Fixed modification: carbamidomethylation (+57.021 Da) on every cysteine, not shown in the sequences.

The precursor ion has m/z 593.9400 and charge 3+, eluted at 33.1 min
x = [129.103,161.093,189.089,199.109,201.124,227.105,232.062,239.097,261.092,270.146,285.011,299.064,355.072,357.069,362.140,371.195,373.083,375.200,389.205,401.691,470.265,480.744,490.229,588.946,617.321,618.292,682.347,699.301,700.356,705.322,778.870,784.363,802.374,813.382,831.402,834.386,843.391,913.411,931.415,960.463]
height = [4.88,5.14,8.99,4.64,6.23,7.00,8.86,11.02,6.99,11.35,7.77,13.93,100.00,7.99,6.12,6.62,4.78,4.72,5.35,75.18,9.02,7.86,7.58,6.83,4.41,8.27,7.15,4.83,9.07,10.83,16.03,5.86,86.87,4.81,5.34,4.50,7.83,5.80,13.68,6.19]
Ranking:
1. STVTVETMEPSQDEAR: 90%
Share of listed intensity explained: 58%
Fragment ions: 161.093 [a2], 189.089 [b2], 199.109 [internal EP-CO], 201.124 [internal TV], 227.105 [internal EP], 261.092 [internal ME], 270.146 [b3-H2O], 362.140 [internal ETM], 371.195 [b4-H2O], 375.200 [y3], 389.205 [b4], 401.691 [y7(2+)], 470.265 [b5-H2O], 490.229 [y4], 617.321 [b6], 618.292 [y5], 700.356 [b7-H2O], 705.322 [y6], 784.363 [y7-H2O], 802.374 [y7], 831.402 [b8-H2O], 913.411 [y8-H2O], 931.415 [y8]

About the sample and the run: Source organism: Homo sapiens. Fragmentation was carried out by HCD.